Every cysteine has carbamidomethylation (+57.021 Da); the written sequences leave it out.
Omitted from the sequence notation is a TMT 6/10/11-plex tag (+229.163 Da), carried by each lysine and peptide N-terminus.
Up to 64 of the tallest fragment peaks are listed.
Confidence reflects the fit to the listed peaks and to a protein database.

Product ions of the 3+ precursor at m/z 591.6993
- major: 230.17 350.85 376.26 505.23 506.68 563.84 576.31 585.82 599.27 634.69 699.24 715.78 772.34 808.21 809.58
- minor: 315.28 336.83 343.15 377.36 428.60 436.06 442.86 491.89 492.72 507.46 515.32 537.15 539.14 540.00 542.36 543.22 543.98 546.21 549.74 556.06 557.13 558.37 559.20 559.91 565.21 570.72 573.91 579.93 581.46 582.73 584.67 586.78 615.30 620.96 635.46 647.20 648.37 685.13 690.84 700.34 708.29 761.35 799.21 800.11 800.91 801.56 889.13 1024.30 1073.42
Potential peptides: {"LKPSQNAAEK": "almost certain"}
Modified residues: only the fixed ones | Calculated monoisotopic mass: 1772.0765 Da | Error: -0.2 ppm | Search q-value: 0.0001 | Protein's organism: Mus musculus | Measured neutral mass: 1772.076 Da
Peak labels:
b1 343.15
b2++ 350.85
y1 376.26
y1 isotope 377.36
b4++ 442.86
y2 505.23
b5++ 506.68
y8++ 537.15
b6++ 563.84
y3 576.31
parent-H2O+++ 585.82
b7++ 599.27
b8++ 634.69
y4 647.20
y4 isotope 648.37
b9++ 699.24
y9++ 715.78
y5 761.35
y8 1073.42

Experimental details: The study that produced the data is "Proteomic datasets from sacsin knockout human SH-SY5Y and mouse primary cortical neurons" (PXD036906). Organism of origin: Mus musculus. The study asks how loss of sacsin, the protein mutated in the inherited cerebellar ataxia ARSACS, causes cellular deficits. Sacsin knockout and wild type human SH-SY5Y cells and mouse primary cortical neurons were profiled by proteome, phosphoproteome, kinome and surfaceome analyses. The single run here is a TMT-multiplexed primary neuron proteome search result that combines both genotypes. The protease used was trypsin. Ions fragmented via CID. Fragment m/z values are accurate only to about 0.5.